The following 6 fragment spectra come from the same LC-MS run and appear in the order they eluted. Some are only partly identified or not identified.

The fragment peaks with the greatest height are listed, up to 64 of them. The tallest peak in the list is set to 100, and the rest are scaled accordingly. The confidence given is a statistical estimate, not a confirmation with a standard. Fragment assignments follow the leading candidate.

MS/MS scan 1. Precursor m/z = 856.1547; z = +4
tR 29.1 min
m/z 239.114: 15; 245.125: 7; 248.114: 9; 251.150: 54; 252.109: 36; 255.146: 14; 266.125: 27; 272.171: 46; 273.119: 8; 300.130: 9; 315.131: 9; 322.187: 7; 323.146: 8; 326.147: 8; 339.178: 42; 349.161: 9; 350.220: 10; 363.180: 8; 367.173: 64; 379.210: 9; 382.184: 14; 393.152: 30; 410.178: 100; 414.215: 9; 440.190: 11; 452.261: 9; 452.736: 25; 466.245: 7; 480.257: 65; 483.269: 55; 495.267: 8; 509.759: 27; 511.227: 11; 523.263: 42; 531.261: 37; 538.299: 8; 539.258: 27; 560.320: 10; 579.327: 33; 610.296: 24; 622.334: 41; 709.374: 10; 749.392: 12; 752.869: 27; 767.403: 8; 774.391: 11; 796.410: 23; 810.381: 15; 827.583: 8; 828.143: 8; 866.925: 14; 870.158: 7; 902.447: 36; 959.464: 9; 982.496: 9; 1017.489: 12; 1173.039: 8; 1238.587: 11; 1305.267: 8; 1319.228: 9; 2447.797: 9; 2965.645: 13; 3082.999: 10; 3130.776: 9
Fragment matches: no assignments
Putative IDs: not identified

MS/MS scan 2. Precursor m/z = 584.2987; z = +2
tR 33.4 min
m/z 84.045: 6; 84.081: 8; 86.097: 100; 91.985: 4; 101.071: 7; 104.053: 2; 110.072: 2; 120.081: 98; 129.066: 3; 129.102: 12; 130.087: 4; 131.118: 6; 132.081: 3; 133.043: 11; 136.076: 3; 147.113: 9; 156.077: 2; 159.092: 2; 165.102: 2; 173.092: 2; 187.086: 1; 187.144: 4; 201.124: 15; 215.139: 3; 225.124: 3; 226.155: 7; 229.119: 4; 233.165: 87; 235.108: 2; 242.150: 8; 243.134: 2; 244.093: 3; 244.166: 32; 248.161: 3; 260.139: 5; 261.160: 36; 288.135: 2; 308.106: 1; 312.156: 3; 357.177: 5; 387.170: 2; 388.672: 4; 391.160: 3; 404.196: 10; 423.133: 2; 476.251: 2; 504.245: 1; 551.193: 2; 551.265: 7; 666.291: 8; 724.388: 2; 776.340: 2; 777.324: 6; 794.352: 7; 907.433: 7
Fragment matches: immonium Q-17 (84.045), immonium K-17 (84.081), immonium L/I (86.097), immonium Q (101.071), immonium F (120.081), y1-18 (129.102), y1-17 (130.087), immonium C(cam) (133.043), y1 (147.113), y2-18 (226.155), a2 (233.165), LQ internal (242.150), QN[Deamidated] internal (244.093), y2 (244.166), b2 (261.160), FC[Carbamidomethyl] internal (308.106), LQN[Deamidated] internal (357.177), y3-17 (387.170), QN[Deamidated]F internal (391.160), y3 (404.196), N[Deamidated]FC[Carbamidomethyl] internal (423.133), FLQN[Deamidated] internal (504.245), QN[Deamidated]FC[Carbamidomethyl] internal (551.193), y4 (551.265), y5 (666.291), y6-17 (777.324), y6 (794.352), y7 (907.433)
Putative IDs:
- LFLQN[Deamidated]FC[Carbamidomethyl]PK - secure, 98%

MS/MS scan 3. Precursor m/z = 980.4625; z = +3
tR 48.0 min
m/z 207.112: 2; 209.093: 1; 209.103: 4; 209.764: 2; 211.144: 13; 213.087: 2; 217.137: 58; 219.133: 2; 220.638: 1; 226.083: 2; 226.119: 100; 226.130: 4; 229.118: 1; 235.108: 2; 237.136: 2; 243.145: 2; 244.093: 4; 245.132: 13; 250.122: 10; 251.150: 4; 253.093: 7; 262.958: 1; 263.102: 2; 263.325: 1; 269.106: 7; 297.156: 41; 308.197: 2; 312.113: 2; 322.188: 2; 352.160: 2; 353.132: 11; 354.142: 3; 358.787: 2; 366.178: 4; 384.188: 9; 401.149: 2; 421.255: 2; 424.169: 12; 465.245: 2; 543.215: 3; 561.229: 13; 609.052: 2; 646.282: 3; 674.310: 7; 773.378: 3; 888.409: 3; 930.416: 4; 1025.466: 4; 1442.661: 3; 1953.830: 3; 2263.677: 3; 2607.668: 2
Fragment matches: a2 (217.137), b2 (245.132), y2 (250.122), PQA internal (297.156), HAC internal (312.113), LHA internal (322.188), VHD internal (352.160), y3 (353.132), PQAS internal (384.188), VLHA internal (421.255), y4 (424.169), HDVL internal (465.245), y5 (561.229), PQASFD internal (646.282), y6 (674.310), y7 (773.378), y8 (888.409), y9 (1025.466)
Putative IDs:
- IMPQASFDQLHMVSETVHDVLHACCK - probable, 90%

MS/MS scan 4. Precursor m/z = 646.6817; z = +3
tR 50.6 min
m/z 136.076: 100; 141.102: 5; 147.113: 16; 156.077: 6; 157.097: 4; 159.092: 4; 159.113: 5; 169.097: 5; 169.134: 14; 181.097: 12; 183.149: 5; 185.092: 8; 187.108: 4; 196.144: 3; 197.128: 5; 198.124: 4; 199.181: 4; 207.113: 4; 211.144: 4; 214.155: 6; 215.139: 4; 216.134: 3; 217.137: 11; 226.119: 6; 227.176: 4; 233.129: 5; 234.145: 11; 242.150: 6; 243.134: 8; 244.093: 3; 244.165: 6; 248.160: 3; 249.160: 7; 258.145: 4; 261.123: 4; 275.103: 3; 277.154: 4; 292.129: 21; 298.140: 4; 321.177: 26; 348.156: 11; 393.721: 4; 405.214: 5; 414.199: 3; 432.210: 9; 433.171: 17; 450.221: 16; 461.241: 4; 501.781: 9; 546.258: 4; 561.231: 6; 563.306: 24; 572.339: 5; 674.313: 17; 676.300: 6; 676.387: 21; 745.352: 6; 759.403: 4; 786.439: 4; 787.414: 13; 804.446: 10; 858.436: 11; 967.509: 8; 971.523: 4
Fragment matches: immonium Y (136.076), y1 (147.113), a2 (183.149), IL-28 internal (199.181), b2 (211.144), QL-28 internal (214.155), LE-28 internal (215.139), y2-18 (216.134), IL internal (227.176), PY-28 internal (233.129), y2 (234.145), QL internal (242.150), LE internal (243.134), N[Deamidated]Q internal (244.093), LY-28 internal (249.160), PY internal (261.123), LY internal (277.154), YQ internal (292.129), y3 (321.177), y7-18^2 (393.721), LYQ internal (405.214), GN[Deamidated]QL internal (414.199), y4-18 (432.210), PYGN[Deamidated] internal (433.171), y4 (450.221), b5 (546.258), PYGN[Deamidated]Q internal (561.231), y5 (563.306), b6 (674.313), y6 (676.387), y7-18 (786.439), y7 (804.446), b8 (858.436), y8 (967.509), b9 (971.523)
Putative IDs:
- LPYGN[Deamidated]QLALYQILESSK - probable, 85%
- LPYGNQ[Deamidated]LALYQILESSK - outside chance, 15%
Localization is not certain.

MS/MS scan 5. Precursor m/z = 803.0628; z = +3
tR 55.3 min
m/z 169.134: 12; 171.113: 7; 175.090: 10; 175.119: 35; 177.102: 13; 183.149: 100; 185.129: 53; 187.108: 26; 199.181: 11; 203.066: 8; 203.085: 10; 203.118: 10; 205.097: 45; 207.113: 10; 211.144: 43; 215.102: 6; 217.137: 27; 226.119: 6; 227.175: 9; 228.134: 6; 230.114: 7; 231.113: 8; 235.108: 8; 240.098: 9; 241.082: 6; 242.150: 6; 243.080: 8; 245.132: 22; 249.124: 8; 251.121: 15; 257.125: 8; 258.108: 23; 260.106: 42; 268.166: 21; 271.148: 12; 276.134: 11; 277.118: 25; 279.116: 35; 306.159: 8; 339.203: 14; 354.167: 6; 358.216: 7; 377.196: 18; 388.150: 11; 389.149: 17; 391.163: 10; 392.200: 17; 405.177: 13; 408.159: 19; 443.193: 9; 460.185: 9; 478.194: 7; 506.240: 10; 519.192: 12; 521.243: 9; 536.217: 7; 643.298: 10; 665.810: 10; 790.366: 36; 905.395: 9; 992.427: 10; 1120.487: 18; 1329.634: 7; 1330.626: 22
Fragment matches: y1 (175.119), b2 (185.129), IGA internal (242.150), PIG internal (268.166), y2 (306.159), PIGA internal (339.203), MIL internal (358.216), y3 (377.196), MQE internal (389.149), FMI internal (392.200), QEF internal (405.177), EFM internal (408.159), AMQE internal (460.185), y4 (506.240), EFMI internal (521.243), MQEF internal (536.217), y5 (643.298), y12^2 (665.810), y6 (790.366), y7 (905.395), y8 (992.427), y10 (1120.487), y12 (1330.626)
Putative IDs:
- LAMQEFMILPIGASN[Deamidated]FHEAMR - secure, 99%

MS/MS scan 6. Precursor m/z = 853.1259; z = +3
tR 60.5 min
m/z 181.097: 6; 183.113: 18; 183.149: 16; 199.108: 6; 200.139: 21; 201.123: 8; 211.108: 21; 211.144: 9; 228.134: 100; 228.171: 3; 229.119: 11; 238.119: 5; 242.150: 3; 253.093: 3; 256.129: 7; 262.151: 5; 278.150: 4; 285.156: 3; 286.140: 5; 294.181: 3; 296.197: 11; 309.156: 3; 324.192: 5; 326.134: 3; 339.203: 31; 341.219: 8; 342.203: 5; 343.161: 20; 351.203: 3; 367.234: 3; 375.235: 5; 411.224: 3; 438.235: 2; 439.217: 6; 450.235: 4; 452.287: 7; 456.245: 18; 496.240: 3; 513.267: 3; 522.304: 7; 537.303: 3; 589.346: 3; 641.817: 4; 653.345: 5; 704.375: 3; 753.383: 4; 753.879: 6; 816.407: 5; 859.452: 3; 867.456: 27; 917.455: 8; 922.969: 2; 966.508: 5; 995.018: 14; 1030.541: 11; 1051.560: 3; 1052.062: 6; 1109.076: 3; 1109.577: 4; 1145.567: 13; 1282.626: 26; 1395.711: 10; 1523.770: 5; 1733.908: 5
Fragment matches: PT-18 internal (181.097), LS-18 internal (183.113), PI-28 internal (183.149), PT internal (199.108), a2 (200.139), LS internal (201.123), b2-17 (211.108), PI internal (211.144), b2 (228.134), LN[Deamidated] internal (229.119), GPT-18 internal (238.119), IQ internal (242.150), HD internal (253.093), GPT internal (256.129), y2 (262.151), N[Deamidated]LG internal (286.140), b3-17 (324.192), PIQ internal (339.203), b3 (341.219), LN[Deamidated]L internal (342.203), NLN[Deamidated] internal (343.161), y3 (375.235), b4-18 (438.235), b4-17 (439.217), PIQI internal (452.287), b4 (456.245), y4 (522.304), PTPIQ internal (537.303), PIQIH internal (589.346), y10^2 (641.817), y5 (653.345), PIQIHD internal (704.375), y12-18^2 (753.383), y12-17^2 (753.879), y6 (816.407), y14^2 (867.456), y7 (917.455), y16^2 (966.508), y17^2 (995.018), y8 (1030.541), y18^2 (1051.560), y18^2+i (1052.062), y19^2 (1109.076), y19^2+i (1109.577), y9 (1145.567), y10 (1282.626), y11 (1395.711), y12 (1523.770), y14 (1733.908)
Putative IDs:
- INLN[Deamidated]LGPTPIQIHDLTYMFLSR - secure, 98%

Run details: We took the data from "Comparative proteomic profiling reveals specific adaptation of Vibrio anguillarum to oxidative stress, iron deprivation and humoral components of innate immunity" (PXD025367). Conditions of this sample: organism: Vibrio anguillarum. Enzymatic digestion was performed using trypsin. Run on Q Exactive, fragmented with HCD.